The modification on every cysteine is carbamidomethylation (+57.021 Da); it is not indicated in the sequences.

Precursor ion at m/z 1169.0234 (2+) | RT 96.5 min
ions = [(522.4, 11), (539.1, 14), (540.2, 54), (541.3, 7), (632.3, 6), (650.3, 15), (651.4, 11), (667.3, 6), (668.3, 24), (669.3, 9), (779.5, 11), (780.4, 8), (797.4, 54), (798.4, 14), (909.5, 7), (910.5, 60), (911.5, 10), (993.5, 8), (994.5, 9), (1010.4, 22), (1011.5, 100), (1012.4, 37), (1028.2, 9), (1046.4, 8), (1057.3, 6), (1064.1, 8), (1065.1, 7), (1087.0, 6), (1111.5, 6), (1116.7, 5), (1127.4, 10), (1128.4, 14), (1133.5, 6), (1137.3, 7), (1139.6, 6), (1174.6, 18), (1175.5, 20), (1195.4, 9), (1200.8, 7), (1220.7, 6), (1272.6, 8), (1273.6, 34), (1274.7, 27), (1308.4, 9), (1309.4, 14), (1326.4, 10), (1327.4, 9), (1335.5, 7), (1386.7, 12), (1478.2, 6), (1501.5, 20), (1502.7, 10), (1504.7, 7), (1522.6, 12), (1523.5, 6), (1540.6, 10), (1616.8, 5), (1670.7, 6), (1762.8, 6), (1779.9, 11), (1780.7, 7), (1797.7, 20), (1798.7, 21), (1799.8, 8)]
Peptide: STDGDSGSEDLVYTIEQPSNGR(+10.01) (90%)
Mods: a heavy SILAC label on R22
Precursor mass error: +1.8 ppm
Share of listed intensity explained: 64%
Cleavages seen: 8 of 21
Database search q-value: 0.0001
Protein: Chondroitin sulfate proteoglycan 4 (CSPG4, Q6UVK1)
Organism: Homo sapiens
Observed mass: 2336.032 Da
Order not shown by the fragments: S1-D10, P18-R22
Peak annotations: 540.2 = y5 | 541.3 = y5 M+1 | 650.3 = y6-18 | 668.3 = y6 | 669.3 = y6 M+1 | 797.4 = y7 | 798.4 = y7 M+1 | 910.5 = y8 | 911.5 = y8 M+1 | 993.5 = y9-18 | 994.5 = y9-17 | 1011.5 = y9 | 1012.4 = y9 M+1 | 1046.4 = b11-18 | 1174.6 = y10 | 1273.6 = y11 | 1274.7 = y11 M+1 | 1308.4 = b13-18 | 1326.4 = b13 | 1327.4 = b13 M+1 | 1386.7 = y12 | 1522.6 = b15-18 | 1523.5 = b15-18 M+1 | 1540.6 = b15 | 1797.7 = b17 | 1798.7 = b17 M+1

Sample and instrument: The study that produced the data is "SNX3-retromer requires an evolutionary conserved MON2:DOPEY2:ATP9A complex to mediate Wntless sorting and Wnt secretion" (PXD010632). Origin (species): Homo sapiens. Sample conditions: strain: RPE-1; material: cell lysate; extract: GFP nanotrap immunoprecipitation; silac channels: GFP (light), GFP-SNX3 (medium), GFP-SNX12 (heavy). Proteins were proteolysed with trypsin. Fragmentation was carried out by CID, with LTQ Orbitrap Velos as the instrument. Fragment masses are of low resolution, good to about 0.5 m/z.